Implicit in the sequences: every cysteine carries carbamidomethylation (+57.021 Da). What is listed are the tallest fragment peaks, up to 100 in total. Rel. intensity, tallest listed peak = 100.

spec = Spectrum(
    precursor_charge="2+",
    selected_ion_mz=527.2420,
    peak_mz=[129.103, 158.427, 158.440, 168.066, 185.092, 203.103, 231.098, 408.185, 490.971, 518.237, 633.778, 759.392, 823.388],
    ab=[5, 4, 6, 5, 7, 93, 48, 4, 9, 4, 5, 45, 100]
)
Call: TESEEM[+15.9949]LAK
Confidence: 60%
Peak identities: 129.103 = y1-H2O; 203.103 = a2; 231.098 = b2; 518.237 = precursor-H2O++; 759.392 = y7-CH4SO; 823.388 = y7

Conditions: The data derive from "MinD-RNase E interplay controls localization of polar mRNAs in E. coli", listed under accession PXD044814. Organism: Escherichia coli. Sample conditions: strain: chi1488 (minicell-producing); material: minicells (cell poles); extract: anti-GFP pull-down of MS2-GFP-bound RNA, on-bead tryptic digest. Proteolytic enzyme: trypsin. Tandem mass spectra were obtained on Q Exactive Plus. Where isotope peaks gave a fragment's charge, it was converted to its singly charged m/z.